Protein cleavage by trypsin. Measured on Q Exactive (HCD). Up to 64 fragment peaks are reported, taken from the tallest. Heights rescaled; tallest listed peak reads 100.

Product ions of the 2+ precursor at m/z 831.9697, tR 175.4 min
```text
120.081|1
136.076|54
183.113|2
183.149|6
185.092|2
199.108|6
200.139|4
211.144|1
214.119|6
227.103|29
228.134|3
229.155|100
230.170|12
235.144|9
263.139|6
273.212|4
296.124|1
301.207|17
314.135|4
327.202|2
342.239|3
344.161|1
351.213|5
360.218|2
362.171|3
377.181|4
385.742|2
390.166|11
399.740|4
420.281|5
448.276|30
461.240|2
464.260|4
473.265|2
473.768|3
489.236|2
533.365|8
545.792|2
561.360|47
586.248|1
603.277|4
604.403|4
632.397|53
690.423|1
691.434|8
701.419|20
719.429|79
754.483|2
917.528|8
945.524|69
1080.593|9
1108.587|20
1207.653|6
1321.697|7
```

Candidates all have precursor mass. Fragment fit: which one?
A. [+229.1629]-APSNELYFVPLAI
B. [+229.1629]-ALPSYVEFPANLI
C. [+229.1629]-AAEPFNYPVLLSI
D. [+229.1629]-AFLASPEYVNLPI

D
Looking at matched b and y ions, we get 1 for A, 1 for B, 1 for C and 11 for D.

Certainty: 0.99
Fragment assignments:
120.08  imm(F)
136.08  imm(Y)
185.09  internal-SP
199.11  internal-PE-CO
200.14  internal-NL-CO
211.14  y2-H2O
214.12  internal-VN
227.10  internal-PE
228.13  internal-NL
229.16  y2
230.17  whole tag
235.14  internal-YV-CO
263.14  internal-YV
273.21  a1
296.12  internal-SPE-H2O
301.21  b1
314.14  internal-SPE
327.20  internal-VNL
342.24  y3
377.18  internal-YVN
390.17  internal-PEY
420.28  a2
448.28  b2
489.24  internal-PEYV
533.37  a3
561.36  b3
603.28  internal-PEYVN
604.40  a4
632.40  b4
691.43  a5
701.42  b5-H2O
719.43  b5
917.53  a7
945.52  b7
1080.59  a8
1108.59  b8
1207.65  b9
1321.70  b10